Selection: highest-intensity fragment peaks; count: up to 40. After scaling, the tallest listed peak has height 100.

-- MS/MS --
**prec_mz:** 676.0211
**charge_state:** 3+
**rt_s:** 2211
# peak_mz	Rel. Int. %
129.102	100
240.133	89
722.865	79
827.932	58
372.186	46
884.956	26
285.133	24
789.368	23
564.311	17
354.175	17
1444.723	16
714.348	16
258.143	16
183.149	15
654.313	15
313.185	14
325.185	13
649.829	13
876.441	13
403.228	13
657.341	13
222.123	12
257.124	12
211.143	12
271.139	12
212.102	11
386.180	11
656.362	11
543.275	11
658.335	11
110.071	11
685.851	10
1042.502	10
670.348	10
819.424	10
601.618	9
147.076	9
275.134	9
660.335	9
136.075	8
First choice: EKNPLPSKETIEQEKQAG
Probability correct: 0.90
Calculated monoisotopic mass: 2025.0378 Da | Bond coverage: 8 of 17 | Source protein: Thymosin beta-4 (TMSB4X, P62328) | Protein's organism: Homo sapiens | Observed mass: 2025.041 Da | Order taken from the database: E1-K2, P4-L5, P6-I11, Q13-E14, A17-G18
Peak identities: 147.08 -> y2 | 275.13 -> y3 | 403.23 -> y4 | 660.34 -> y6 | 789.37 -> y7 | 1444.72 -> y13 | 722.87 -> y13++ | 827.93 -> y15++ | 884.96 -> y16++ | 258.14 -> b2 | 372.19 -> b3 | 257.12 -> y3-H2O | 386.18 -> y7-H2O++ | 714.35 -> y13-NH3++ | 819.42 -> y15-NH3++ | 876.44 -> y16-NH3++ | 240.13 -> b2-H2O | 354.18 -> b3-H2O | 564.31 -> b5-H2O | 670.35 -> p-NH3+++ | 183.15 -> int(PL-CO) | 211.14 -> int(PL) | 212.10 -> int(NP) | 313.19 -> int(PSK) | 325.19 -> int(NPL) | 543.28 -> int(PSKET) | 656.36 -> int(PSKETI)

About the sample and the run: The sample originates from Homo sapiens. The sample: material: tumor tissue; clinical group: clear cell renal cell carcinoma; extract: HLA class II peptides (Tü39 and L243 immunoprecipitation). There was no protease digestion in this experiment. The fragmentation method was HCD, and the measurements were made on LTQ Orbitrap.